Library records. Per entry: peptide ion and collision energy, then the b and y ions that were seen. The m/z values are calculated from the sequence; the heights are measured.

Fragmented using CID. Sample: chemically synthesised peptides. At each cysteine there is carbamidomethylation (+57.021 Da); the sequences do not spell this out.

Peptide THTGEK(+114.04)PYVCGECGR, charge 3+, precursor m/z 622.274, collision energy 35
232.140  20 = y2, 239.114  250 = b2, 261.110  70 = y4++, 340.162  80 = b3, 369.637  150 = y6++, 384.685  30 = b6++,
392.171  100 = y3, 397.183  10 = b4, 419.171  90 = y7++, 433.212  20 = b7++, 500.702  30 = y8++, 514.743  180 = b8++,
521.214  80 = y4, 526.226  80 = b5, 549.229  450 = y9++, 564.278  559 = b9++, 578.235  719 = y5, 644.293  160 = b10++,
670.298  200 = y10++, 672.804  40 = b11++, 734.819  20 = y11++, 737.325  50 = b12++, 738.266  999 = y6, 763.330  220 = y12++,
768.363  170 = b6, 813.854  609 = y13++, 817.340  20 = b13++, 837.334  290 = y7, 882.383  10 = y14++, 1000.398  40 = y8,
1028.480  40 = b8, 1097.450  220 = y9, 1127.548  40 = b9

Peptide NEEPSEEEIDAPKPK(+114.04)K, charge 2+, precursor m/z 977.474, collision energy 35
373.135  70 = b3, 389.251  40 = y2, 470.188  20 = b4, 486.303  430 = y3, 557.220  30 = b5, 570.325  40 = y9++,
614.398  40 = y4, 634.846  10 = y10++, 686.263  50 = b6, 699.367  30 = y11++, 711.451  350 = y5, 742.883  70 = y12++,
782.488  999 = y6, 783.352  170 = b14++, 791.410  989 = y13++, 815.305  30 = b7, 855.931  280 = y14++, 897.515  280 = y7,
904.421  30 = b15++, 920.452  110 = y15++, 944.348  30 = b8, 1010.599  110 = y8, 1057.432  50 = b9, 1139.642  100 = y9,
1172.459  220 = b10, 1243.496  130 = b11, 1268.684  110 = y10, 1397.727  20 = y11, 1468.644  20 = b13, 1484.759  30 = y12,
1581.812  240 = y13, 1710.854  20 = y14

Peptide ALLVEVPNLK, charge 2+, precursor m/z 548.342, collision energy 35
185.128  150 = b2, 298.213  400 = b3, 374.240  10 = y3, 397.281  420 = b4, 399.740  10 = y7++, 456.282  709 = y8++,
471.293  529 = y4, 512.824  20 = y9++, 526.324  270 = b5, 570.361  350 = y5, 625.392  440 = b6, 699.404  999 = y6,
798.472  639 = y7, 911.556  310 = y8, 949.572  70 = b9

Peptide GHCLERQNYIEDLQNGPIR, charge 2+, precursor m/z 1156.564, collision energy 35
442.277  40 = y4, 556.320  30 = y5, 597.245  20 = b5, 684.379  20 = y6, 753.346  60 = b6, 780.394  80 = y13++,
797.463  999 = y7, 814.878  20 = b13++, 858.445  200 = y14++, 878.907  10 = b14++, 881.405  20 = b7, 912.490  190 = y8,
935.929  20 = b15++, 979.508  30 = y16++, 995.448  40 = b8, 1041.532  60 = y9, 1128.053  30 = y18++, 1271.595  40 = b10,
1317.680  40 = y11, 1400.638  120 = b11, 1431.723  30 = y12, 1515.665  759 = b12, 1559.781  30 = y13, 1628.749  20 = b13,
1756.807  20 = b14, 1870.850  20 = b15

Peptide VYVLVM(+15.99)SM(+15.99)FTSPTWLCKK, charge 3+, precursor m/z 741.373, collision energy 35
263.139  110 = b2, 362.207  90 = b3, 466.755  30 = y7++, 475.292  60 = b4, 510.271  40 = y8++, 548.323  10 = y4,
560.795  10 = y9++, 574.360  40 = b5, 634.329  20 = y10++, 707.846  10 = y11++, 721.395  50 = b6, 751.363  50 = y12++,
824.880  300 = y13++, 874.414  460 = y14++, 930.956  589 = y15++, 932.502  220 = y7, 980.491  999 = y16++, 1062.022  60 = y17++,
1203.579  20 = b10

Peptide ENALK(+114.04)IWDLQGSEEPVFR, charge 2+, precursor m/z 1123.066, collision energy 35
322.187  20 = y2, 428.214  40 = b4, 518.309  529 = y4, 524.757  10 = y9++, 647.351  190 = y5, 670.352  110 = b5,
776.394  120 = y6, 783.436  170 = b6, 863.426  170 = y7, 864.415  60 = b14++, 909.463  100 = y14++, 920.447  719 = y8,
966.005  110 = y15++, 969.515  130 = b7, 1001.523  120 = y16++, 1048.506  360 = y9, 1058.545  30 = y17++, 1084.542  140 = b8,
1161.590  480 = y10, 1197.626  120 = b9, 1276.617  579 = y11, 1325.685  150 = b10, 1382.706  50 = b11, 1462.696  999 = y12,
1469.738  30 = b12, 1575.780  589 = y13, 1598.781  60 = b13, 1727.823  140 = b14, 1817.918  70 = y14, 1923.945  20 = b16

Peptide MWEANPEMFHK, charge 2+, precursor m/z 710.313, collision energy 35
284.172  10 = y2, 318.127  370 = b2, 346.165  10 = y5++, 394.692  20 = y6++, 431.240  90 = y3, 447.170  280 = b3,
487.232  10 = y8++, 518.207  170 = b4, 551.753  150 = y9++, 562.281  140 = y4, 632.250  270 = b5, 637.260  60 = b10++,
644.793  360 = y10++, 691.323  120 = y5, 729.302  10 = b6, 788.376  999 = y6, 858.345  50 = b7, 902.419  569 = y7,
973.456  589 = y8, 989.386  40 = b8, 1102.499  629 = y9, 1136.454  50 = b9, 1273.513  180 = b10, 1288.578  60 = y10

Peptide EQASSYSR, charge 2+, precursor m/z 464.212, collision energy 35
175.119  134 = y1, 258.108  155 = b2, 262.151  649 = y2, 300.143  10 = y5++, 329.146  185 = b3, 335.661  41 = y6++,
416.178  165 = b4, 425.214  844 = y3, 503.210  72 = b5, 512.246  999 = y4, 599.278  876 = y5, 666.273  21 = b6,
670.315  525 = y6, 753.305  72 = b7

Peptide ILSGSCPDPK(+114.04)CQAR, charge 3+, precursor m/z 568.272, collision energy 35
227.175  60 = b2, 437.222  330 = y6++, 534.245  30 = y4, 543.261  30 = y8++, 623.277  20 = y9++, 666.793  10 = y10++,
695.304  40 = y11++, 738.820  999 = y12++, 795.362  70 = y13++, 830.371  30 = b8, 873.436  20 = y6